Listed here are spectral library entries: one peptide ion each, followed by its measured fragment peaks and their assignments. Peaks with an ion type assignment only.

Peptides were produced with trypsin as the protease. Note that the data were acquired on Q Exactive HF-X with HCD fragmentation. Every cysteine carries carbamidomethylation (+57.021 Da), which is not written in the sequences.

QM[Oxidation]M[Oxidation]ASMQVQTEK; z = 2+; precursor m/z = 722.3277
101.072:7.1 "a1+";129.104:14.9 "y1-H2O+";130.088:8.2 "y1-NH3+";147.115:24.2 "y1+";212.105:5.7 "b2-CH4SO+";219.083:5.5 "internal-M[Oxidation]A";258.148:10.1 "y2-H2O+";259.077:23.3 "b2-NH3+"
276.106:19.3 "b2+";276.159:16.4 "y2+";377.208:43.4 "y3+";406.116:78.8 "b3-NH3+";477.155:16.9 "b4-NH3+";487.253:7.7 "y4-H2O+";488.241:10.1 "y4-NH3+";505.268:28.5 "y4+"
564.187:11.8 "b5-NH3+";584.779:6.4 "y10++";604.337:29.2 "y5+";713.320:100.0 "precursor-H2O++";715.367:9.1 "y6-NH3+";732.398:19.0 "y6+";863.441:35.2 "y7+";922.355:5.7 "b8-NH3+"
950.474:49.2 "y8+";1021.502:24.3 "y9+";1104.544:11.6 "y10-CH4SO+"
Confidence in the match: 99%